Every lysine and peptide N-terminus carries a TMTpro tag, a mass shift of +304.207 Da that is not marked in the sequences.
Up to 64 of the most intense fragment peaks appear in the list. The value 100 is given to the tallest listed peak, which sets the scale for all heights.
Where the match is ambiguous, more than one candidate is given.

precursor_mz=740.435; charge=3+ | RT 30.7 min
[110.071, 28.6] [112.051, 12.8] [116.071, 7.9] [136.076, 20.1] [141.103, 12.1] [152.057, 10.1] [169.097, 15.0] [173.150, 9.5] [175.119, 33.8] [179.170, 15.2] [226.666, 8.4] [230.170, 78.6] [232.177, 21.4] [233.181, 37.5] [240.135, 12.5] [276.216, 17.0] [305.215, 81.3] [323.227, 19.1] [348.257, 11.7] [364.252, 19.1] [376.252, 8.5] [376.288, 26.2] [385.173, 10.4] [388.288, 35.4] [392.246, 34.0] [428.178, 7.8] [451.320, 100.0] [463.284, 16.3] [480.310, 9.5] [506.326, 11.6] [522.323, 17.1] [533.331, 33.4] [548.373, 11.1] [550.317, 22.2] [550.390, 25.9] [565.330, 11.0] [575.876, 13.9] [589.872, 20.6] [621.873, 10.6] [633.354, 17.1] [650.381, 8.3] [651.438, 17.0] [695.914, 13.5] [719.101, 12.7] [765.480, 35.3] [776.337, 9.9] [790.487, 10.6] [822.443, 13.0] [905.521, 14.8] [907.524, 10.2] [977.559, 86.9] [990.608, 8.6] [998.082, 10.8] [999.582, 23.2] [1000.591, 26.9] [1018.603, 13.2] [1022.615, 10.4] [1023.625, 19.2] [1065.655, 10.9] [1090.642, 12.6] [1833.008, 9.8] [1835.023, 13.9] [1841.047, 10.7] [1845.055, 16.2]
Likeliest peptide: SASM[Oxidation]KLPDNTVK (confident, 99%)
Modified residues: oxidation on M4
Monoisotopic mass: 2218.2813 Da
Share of listed intensity explained: 42%
Bonds covered: 9 of 11
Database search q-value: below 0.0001
From protein: Ladinin-1 (LAD1, O00515)
Protein positions: 392-403
Observed mass: 2218.283 Da
Peak annotations: {"451.320": "y(1)", "550.390": "y(2)", "651.438": "y(3)", "765.480": "y(4)", "977.559": "y(6)", "1090.642": "y(7)", "392.246": "b(1)", "463.284": "b(2)", "550.317": "b(3)", "565.330": "b(5)²⁺", "621.873": "b(6)²⁺", "905.521": "y(11)-H2O²⁺", "633.354": "b(4)-CH4SO", "1065.655": "b(5)-CH4SO", "364.252": "a(1)", "522.323": "a(3)", "719.101": "prec-CH4SO³⁺", "428.178": "int. PDNT", "790.487": "int. M[Oxidation]KLP", "305.215": "intact tag"}

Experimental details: The sample originates from Homo sapiens. Experimental condition: strain: LNCaP; material: nuclear lysate. The peptides result from digestion with trypsin. Spectra from Orbitrap Exploris 480, fragmentation method HCD.